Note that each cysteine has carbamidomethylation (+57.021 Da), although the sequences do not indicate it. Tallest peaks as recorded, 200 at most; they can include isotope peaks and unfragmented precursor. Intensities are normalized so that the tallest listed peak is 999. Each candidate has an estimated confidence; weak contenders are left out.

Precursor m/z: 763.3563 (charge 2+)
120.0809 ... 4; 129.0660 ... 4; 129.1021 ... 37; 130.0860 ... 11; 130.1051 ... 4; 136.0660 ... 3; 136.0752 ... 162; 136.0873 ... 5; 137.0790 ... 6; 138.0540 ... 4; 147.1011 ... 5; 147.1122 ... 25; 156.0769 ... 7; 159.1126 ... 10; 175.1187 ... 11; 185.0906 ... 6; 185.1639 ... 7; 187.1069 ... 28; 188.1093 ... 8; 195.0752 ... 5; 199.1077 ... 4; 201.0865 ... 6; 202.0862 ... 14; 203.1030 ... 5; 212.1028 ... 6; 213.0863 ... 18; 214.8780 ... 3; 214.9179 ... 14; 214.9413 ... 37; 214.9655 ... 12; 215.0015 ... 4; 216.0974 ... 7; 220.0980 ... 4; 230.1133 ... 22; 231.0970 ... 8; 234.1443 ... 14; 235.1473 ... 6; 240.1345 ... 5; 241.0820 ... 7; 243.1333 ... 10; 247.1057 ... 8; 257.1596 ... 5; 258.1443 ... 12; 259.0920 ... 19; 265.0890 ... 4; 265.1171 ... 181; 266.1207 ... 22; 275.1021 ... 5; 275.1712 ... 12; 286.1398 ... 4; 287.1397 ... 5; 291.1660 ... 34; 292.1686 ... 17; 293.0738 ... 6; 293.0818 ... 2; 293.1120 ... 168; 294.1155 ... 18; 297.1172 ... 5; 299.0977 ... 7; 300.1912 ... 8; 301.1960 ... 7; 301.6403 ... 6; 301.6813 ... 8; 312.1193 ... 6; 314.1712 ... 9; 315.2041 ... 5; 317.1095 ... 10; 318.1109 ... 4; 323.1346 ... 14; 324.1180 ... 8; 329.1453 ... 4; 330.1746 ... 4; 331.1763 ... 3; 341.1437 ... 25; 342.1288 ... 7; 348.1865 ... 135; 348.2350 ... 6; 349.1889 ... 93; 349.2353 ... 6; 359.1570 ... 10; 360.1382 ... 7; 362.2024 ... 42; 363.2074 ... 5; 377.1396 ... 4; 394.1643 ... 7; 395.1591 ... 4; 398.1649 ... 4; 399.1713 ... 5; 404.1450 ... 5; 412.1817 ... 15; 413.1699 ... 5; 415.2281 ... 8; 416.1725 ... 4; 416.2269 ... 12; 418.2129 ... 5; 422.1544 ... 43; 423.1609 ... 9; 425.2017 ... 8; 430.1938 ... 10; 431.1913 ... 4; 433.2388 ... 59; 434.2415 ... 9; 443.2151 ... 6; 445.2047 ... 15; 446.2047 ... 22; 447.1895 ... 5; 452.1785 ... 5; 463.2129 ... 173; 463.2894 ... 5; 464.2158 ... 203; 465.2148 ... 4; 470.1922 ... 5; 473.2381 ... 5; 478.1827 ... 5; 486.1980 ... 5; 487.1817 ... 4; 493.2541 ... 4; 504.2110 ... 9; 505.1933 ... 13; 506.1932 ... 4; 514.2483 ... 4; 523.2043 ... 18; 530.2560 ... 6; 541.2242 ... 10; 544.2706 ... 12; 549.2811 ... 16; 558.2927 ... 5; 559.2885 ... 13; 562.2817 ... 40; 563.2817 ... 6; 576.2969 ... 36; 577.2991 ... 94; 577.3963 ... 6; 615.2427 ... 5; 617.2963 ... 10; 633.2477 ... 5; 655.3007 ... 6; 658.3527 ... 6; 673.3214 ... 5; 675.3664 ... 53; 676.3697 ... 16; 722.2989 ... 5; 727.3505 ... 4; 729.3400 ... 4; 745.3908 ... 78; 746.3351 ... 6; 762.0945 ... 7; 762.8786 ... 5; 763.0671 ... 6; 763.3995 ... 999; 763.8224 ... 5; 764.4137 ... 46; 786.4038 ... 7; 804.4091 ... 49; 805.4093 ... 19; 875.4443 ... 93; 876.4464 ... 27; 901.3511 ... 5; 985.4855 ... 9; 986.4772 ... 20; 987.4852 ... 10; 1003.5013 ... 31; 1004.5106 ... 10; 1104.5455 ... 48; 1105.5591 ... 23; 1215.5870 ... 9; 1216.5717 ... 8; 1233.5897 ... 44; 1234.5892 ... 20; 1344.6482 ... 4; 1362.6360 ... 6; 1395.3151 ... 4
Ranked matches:
- YEETQAELEASQK (high, 99%)
PTMs: none
Mass error: +2.4 ppm
Share of listed intensity explained: 39%
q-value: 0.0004
From protein: Myosin-4 (Myh4, Q5SX39)
Residues: 1464-1476
Species: Mus musculus
Observed mass: 1524.698 Da
Assigned peaks: y(1)-H2O 129.1021; y(1)-NH3 130.0860; y(1)-H2O M+1 130.1051; imm Y 136.0752; imm Y M+1 137.0790; y(1) 147.1122; int. AE 201.0865; int. ET-CO 203.1030; int. TQ-H2O 212.1028; int. ET-H2O 213.0863; int. SQ 216.0974; int. TQ 230.1133; int. ET 231.0970; int. EE-H2O 241.0820; int. EL 243.1333; y(2)-H2O 257.1596; y(2)-NH3 258.1443; int. EE 259.0920; a(2) 265.1171; a(2) M+1 266.1207; b(2)-H2O 275.1021; y(2) 275.1712; b(2) 293.1120; b(2) M+1 294.1155; int. AEL 314.1712; int. QAE 329.1453; int. ETQ-H2O 341.1437; int. EET-H2O 342.1288; int. ETQ 359.1570; int. EET 360.1382; y(3) 362.2024; y(3) M+1 363.2074; a(3) 394.1643; b(3)-H2O 404.1450; y(4)-H2O 415.2281; b(3) 422.1544; b(3) M+1 423.1609; int. ETQA 430.1938; y(4) 433.2388; y(4) M+1 434.2415; int. AELE 443.2151; y(9)-H2O²⁺ 493.2541; b(4)-H2O 505.1933; b(4)-H2O M+1 506.1932; b(4) 523.2043; y(5)-H2O 544.2706; y(5) 562.2817; y(5) M+1 563.2817; y(11)²⁺ 617.2963; b(5)-H2O 633.2477; y(6) 675.3664; y(6) M+1 676.3697; b(6) 722.2989; y(7)-H2O 786.4038; y(7) 804.4091; y(7) M+1 805.4093; y(8) 875.4443; y(8) M+1 876.4464; y(9)-H2O 985.4855; y(9)-NH3 986.4772; y(9)-NH3 M+1 987.4852; y(9) 1003.5013; y(9) M+1 1004.5106; y(10) 1104.5455; y(11)-H2O 1215.5870; y(11)-NH3 1216.5717; y(11) 1233.5897; y(11) M+1 1234.5892; y(12) 1362.6360

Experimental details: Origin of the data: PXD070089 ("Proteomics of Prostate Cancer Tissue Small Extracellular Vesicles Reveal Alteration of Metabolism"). Sample origin: Mus musculus. sEVs isolated by ultracentrifugation with an iodixanol cushion; urea lysis, reduction and alkylation, acetone precipitation, trypsin digestion, C18 desalting; label-free LC-MS/MS on a Q Exactive HF. Conditions of this sample: material: prostate tissue small extracellular vesicles; extract: ultracentrifugation with iodixanol density cushion. The peptides result from digestion with trypsin. Spectra were acquired by HCD fragmentation; the instrument was Q Exactive HF.